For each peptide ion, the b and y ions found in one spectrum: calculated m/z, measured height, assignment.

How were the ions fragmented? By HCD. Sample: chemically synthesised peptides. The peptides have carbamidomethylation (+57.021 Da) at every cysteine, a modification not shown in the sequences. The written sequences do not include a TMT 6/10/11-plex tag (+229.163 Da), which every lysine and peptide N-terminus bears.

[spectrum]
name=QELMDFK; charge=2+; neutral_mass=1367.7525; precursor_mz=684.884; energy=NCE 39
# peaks
moz 358.229 | height 45 | ion b1
moz 376.276 | height 50 | ion y1
moz 487.271 | height 61 | ion b2
moz 523.344 | height 100 | ion y2
moz 600.355 | height 34 | ion b3
moz 638.371 | height 22 | ion y3
moz 731.396 | height 18 | ion b4
moz 769.412 | height 22 | ion y4
moz 846.423 | height 64 | ion b5
moz 882.496 | height 19 | ion y5
moz 1011.538 | height 21 | ion y6

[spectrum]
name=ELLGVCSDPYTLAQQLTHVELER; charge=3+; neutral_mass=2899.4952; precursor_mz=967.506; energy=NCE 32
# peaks
moz 175.119 | height 14 | ion y1
moz 304.162 | height 5 | ion y2
moz 359.213 | height 10 | ion b1
moz 391.711 | height 8 | ion y6(2+)
moz 417.246 | height 12 | ion y3
moz 442.235 | height 4 | ion y7(2+)
moz 472.297 | height 12 | ion b2
moz 498.777 | height 4 | ion y8(2+)
moz 546.288 | height 23 | ion y4
moz 562.807 | height 5 | ion y9(2+)
moz 585.381 | height 21 | ion b3
moz 626.836 | height 4 | ion y10(2+)
moz 642.402 | height 16 | ion b4
moz 645.357 | height 18 | ion y5
moz 662.354 | height 14 | ion y11(2+)
moz 718.896 | height 10 | ion y12(2+)
moz 741.471 | height 46 | ion b5
moz 769.420 | height 9 | ion y13(2+)
moz 782.416 | height 22 | ion y6
moz 850.952 | height 1 | ion y14(2+)
moz 883.463 | height 33 | ion y7
moz 899.478 | height 34 | ion y15(2+)
moz 901.501 | height 13 | ion b6
moz 956.992 | height 1 | ion y16(2+)
moz 988.534 | height 9 | ion b7
moz 996.547 | height 25 | ion y8
moz 1000.508 | height 1 | ion y17(2+)
moz 1080.523 | height 2 | ion y18(2+)
moz 1103.560 | height 100 | ion b8
moz 1124.606 | height 20 | ion y9
moz 1128.580 | height 2 | ion b18(2+)
moz 1158.568 | height 2 | ion y20(2+)
moz 1178.114 | height 2 | ion b19(2+)
moz 1200.613 | height 2 | ion b9
moz 1242.636 | height 4 | ion b20(2+)
moz 1252.664 | height 21 | ion y10
moz 1323.702 | height 22 | ion y11
moz 1363.677 | height 8 | ion b10
moz 1436.786 | height 10 | ion y12
moz 1464.724 | height 4 | ion b11
moz 1537.833 | height 5 | ion y13
moz 1577.808 | height 3 | ion b12
moz 1700.897 | height 1 | ion y14
moz 1797.949 | height 1 | ion y15

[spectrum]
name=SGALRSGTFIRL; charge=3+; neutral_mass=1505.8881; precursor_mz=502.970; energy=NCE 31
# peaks
moz 357.727 | height 50 | ion b5(2+)
moz 445.261 | height 50 | ion b3
moz 553.811 | height 100 | ion b9(2+)

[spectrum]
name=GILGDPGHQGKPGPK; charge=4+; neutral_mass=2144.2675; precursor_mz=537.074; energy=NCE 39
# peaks
moz 237.168 | height 2 | ion y2(2+)
moz 287.192 | height 6 | ion b1
moz 314.205 | height 2 | ion y4(2+)
moz 376.276 | height 4 | ion y1
moz 400.276 | height 15 | ion b2
moz 436.271 | height 21 | ion y8(3+)
moz 455.279 | height 5 | ion y9(3+)
moz 473.328 | height 12 | ion y2
moz 487.629 | height 29 | ion y10(3+)
moz 488.774 | height 2 | ion b8(2+)
moz 492.834 | height 8 | ion y5(2+)
moz 506.965 | height 2 | ion b11(3+)
moz 513.360 | height 8 | ion b3
moz 521.345 | height 50 | ion y6(2+)
moz 530.350 | height 8 | ion y3
moz 552.804 | height 2 | ion b9(2+)
moz 570.381 | height 8 | ion b4
moz 585.374 | height 41 | ion y7(2+)
moz 627.403 | height 51 | ion y4
moz 653.903 | height 8 | ion y8(2+)
moz 682.414 | height 6 | ion y9(2+)
moz 685.408 | height 100 | ion b5
moz 730.941 | height 3 | ion y10(2+)
moz 782.461 | height 1 | ion b6
moz 839.482 | height 12 | ion b7

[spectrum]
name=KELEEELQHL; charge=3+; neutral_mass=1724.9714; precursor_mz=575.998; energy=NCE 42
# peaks
moz 269.161 | height 22 | ion y2
moz 294.218 | height 2 | ion b1(2+)
moz 358.739 | height 10 | ion b2(2+)
moz 415.281 | height 7 | ion b3(2+)
moz 479.802 | height 20 | ion b4(2+)
moz 544.324 | height 46 | ion b5(2+)
moz 587.428 | height 2 | ion b1
moz 608.845 | height 100 | ion b6(2+)
moz 665.387 | height 18 | ion b7(2+)
moz 716.471 | height 2 | ion b2
moz 729.416 | height 7 | ion b8(2+)
moz 829.555 | height 1 | ion b3
moz 958.597 | height 2 | ion b4
moz 1087.640 | height 2 | ion b5
moz 1216.682 | height 5 | ion b6
moz 1329.767 | height 1 | ion b7

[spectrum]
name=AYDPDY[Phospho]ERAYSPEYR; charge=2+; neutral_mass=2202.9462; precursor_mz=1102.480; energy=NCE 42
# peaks
moz 175.119 | height 33 | ion y1
moz 301.207 | height 51 | ion b1
moz 338.182 | height 56 | ion y2
moz 464.271 | height 21 | ion b2
moz 521.259 | height 3 | ion y8(2+)
moz 564.278 | height 17 | ion y4
moz 579.298 | height 100 | ion b3
moz 651.310 | height 10 | ion y5
moz 660.279 | height 1 | ion b8(2+)
moz 676.350 | height 2 | ion b4
moz 707.295 | height 7 | ion y10(2+)
moz 791.377 | height 14 | ion b5
moz 813.335 | height 11 | ion y12(2+)
moz 814.373 | height 9 | ion y6
moz 885.410 | height 15 | ion y7
moz 1034.407 | height 2 | ion b6
moz 1041.511 | height 2 | ion y8
moz 1163.450 | height 2 | ion b7
moz 1390.588 | height 1 | ion b9
moz 1413.583 | height 2 | ion y10
moz 1625.663 | height 2 | ion y12

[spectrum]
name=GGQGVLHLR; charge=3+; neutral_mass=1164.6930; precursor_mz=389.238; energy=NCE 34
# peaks
moz 175.119 | height 33 | ion y1
moz 213.135 | height 42 | ion y3(2+)
moz 269.677 | height 18 | ion y4(2+)
moz 287.192 | height 4 | ion b1
moz 288.203 | height 29 | ion y2
moz 319.211 | height 1 | ion y5(2+)
moz 344.213 | height 18 | ion b2
moz 347.722 | height 1 | ion y6(2+)
moz 425.262 | height 69 | ion y3
moz 472.272 | height 22 | ion b3
moz 529.293 | height 100 | ion b4
moz 538.346 | height 65 | ion y4
moz 628.362 | height 26 | ion b5
moz 637.414 | height 4 | ion y5
moz 694.436 | height 7 | ion y6
moz 741.446 | height 5 | ion b6

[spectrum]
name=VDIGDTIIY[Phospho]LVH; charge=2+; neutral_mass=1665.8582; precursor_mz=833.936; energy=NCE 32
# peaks
moz 156.077 | height 100 | ion y1
moz 255.145 | height 30 | ion y2
moz 329.239 | height 12 | ion b1
moz 368.229 | height 8 | ion y3
moz 444.266 | height 20 | ion b2
moz 557.350 | height 8 | ion b3
moz 611.259 | height 13 | ion y4
moz 724.343 | height 4 | ion y5
moz 729.398 | height 24 | ion b5
moz 830.446 | height 28 | ion b6
moz 938.475 | height 3 | ion y7
moz 943.530 | height 52 | ion b7
moz 1056.614 | height 25 | ion b8
moz 1299.644 | height 19 | ion b9
moz 1412.728 | height 17 | ion b10
moz 1511.796 | height 14 | ion b11